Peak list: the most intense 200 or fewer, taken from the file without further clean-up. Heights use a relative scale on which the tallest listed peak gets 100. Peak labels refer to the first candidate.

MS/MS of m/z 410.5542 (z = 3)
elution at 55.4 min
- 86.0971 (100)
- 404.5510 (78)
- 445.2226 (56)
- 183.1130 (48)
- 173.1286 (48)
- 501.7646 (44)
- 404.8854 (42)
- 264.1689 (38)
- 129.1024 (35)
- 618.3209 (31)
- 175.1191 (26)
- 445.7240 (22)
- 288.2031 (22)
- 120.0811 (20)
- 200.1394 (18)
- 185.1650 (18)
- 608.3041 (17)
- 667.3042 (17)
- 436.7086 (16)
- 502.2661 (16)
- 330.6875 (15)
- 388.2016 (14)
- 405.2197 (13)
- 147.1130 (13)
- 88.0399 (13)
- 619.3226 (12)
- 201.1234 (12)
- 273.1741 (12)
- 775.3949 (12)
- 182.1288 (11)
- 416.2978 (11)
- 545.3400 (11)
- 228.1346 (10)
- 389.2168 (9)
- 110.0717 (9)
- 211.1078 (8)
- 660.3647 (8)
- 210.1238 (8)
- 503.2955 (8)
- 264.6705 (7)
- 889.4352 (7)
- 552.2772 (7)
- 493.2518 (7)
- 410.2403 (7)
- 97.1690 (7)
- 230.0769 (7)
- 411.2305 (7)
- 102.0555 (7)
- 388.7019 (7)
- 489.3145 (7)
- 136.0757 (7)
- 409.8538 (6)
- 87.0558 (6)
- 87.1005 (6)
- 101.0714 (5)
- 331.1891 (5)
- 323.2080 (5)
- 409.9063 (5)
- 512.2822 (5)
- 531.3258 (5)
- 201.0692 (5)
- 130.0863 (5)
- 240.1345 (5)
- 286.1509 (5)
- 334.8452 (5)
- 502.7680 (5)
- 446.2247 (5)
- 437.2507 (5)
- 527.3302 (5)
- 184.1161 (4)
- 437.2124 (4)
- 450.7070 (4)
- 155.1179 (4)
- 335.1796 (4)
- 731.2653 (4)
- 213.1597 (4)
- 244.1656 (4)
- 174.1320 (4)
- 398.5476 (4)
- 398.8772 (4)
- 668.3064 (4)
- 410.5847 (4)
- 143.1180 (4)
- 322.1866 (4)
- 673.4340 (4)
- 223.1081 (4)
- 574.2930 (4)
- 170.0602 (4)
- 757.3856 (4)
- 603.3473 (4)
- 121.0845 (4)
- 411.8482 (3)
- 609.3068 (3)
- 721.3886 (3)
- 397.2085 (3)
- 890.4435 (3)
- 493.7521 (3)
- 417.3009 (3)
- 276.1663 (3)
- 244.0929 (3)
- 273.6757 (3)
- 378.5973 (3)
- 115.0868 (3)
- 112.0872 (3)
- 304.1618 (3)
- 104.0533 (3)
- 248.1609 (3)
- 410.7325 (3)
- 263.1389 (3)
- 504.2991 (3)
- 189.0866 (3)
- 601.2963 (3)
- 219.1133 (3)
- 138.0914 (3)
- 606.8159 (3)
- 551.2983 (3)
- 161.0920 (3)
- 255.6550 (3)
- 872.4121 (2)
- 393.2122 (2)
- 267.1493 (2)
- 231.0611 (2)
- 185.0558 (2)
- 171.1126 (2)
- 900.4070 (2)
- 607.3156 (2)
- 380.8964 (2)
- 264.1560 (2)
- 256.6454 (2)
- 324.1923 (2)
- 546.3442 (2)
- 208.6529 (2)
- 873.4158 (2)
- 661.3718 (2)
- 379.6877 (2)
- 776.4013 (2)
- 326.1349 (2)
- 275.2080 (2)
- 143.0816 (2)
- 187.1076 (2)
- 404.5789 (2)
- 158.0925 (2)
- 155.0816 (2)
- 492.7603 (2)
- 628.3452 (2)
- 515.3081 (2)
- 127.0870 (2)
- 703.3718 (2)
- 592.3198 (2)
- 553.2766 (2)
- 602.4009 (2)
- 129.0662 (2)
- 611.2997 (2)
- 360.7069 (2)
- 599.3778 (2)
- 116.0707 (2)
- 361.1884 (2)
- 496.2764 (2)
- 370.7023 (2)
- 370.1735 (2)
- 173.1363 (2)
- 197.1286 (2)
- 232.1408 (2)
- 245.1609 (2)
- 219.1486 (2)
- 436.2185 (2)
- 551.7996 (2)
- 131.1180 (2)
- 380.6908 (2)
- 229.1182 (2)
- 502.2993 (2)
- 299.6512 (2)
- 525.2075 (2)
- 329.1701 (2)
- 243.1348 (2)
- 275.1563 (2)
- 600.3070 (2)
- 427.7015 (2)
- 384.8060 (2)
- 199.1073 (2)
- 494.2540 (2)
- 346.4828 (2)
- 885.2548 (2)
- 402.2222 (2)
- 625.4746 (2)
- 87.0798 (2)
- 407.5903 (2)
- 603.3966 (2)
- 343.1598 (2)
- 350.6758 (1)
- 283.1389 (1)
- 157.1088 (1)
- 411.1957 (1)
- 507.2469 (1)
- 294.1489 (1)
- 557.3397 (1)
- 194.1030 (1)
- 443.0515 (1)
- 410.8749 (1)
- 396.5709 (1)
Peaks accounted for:
175.1191	y1
288.2031	y2
416.2978	y3
208.6529	y3^2
545.3400	y4
273.1741	y4^2
660.3647	y5
330.6875	y5^2
775.3949	y6
388.2016	y6^2
889.4352	y7
445.2226	y7^2
501.7646	y8^2
334.8452	y8^3
551.2983	y9^2
228.1346	b2
157.1088	y1-H2O
158.0925	y1-NH3
527.3302	y4-H2O
264.1689	y4-H2O^2
757.3856	y6-H2O
379.6877	y6-NH3^2
872.4121	y7-NH3
436.2185	y7-H2O^2
436.7086	y7-NH3^2
492.7603	y8-H2O^2
493.2518	y8-NH3^2
210.1238	b2-H2O
211.1078	b2-NH3
323.2080	b3-H2O
324.1923	b3-NH3
437.2507	b4-H2O
552.2772	b5-H2O
667.3042	b6-H2O
101.0714	a1
200.1394	a2
404.5510	p-H2O^3
185.1650	internal VL-CO
213.1597	internal VL
230.0769	internal ND
231.0611	internal DD
343.1598	internal LND
86.0971	Imm-L/I
87.0558	Imm-N
88.0399	Imm-D
102.0555	Imm-E
112.0872	Imm-R-NH3
87.1005	Imm-L/I isotope
264.6705	y4-H2O^2 isotope
273.6757	y4^2 isotope
331.1891	y5^2 isotope
335.1796	y8^3 isotope
388.7019	y6^2 isotope
404.8854	p-H2O^3 isotope
405.2197	p-H2O^3 2nd isotope
417.3009	y3 isotope
437.2124	y7-NH3^2 isotope
445.7240	y7^2 isotope
446.2247	y7^2 2nd isotope
493.7521	y8-NH3^2 isotope
494.2540	y8-NH3^2 2nd isotope
502.2661	y8^2 isotope
502.7680	y8^2 2nd isotope
546.3442	y4 isotope
551.7996	y9^2 isotope
553.2766	b5-H2O isotope
661.3718	y5 isotope
668.3064	b6-H2O isotope
776.4013	y6 isotope
873.4158	y7-NH3 isotope
890.4435	y7 isotope
Assignment: QVLNDDEKLR [99%]
Elemental formula: C51H88N16O19 | Mass error: -0.3 ppm | Bond coverage: 9 of 9 | Species: Drosophila melanogaster | Neutral mass: 1228.641 Da

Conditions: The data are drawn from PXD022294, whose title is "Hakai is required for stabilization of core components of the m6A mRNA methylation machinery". The sample comes from Drosophila melanogaster. The sample: strain: S2R+; material: cells; genotype: control knockdown (lacZ dsRNA). Digestion protease: trypsin. Fragmentation: HCD; instrument: Q Exactive Plus.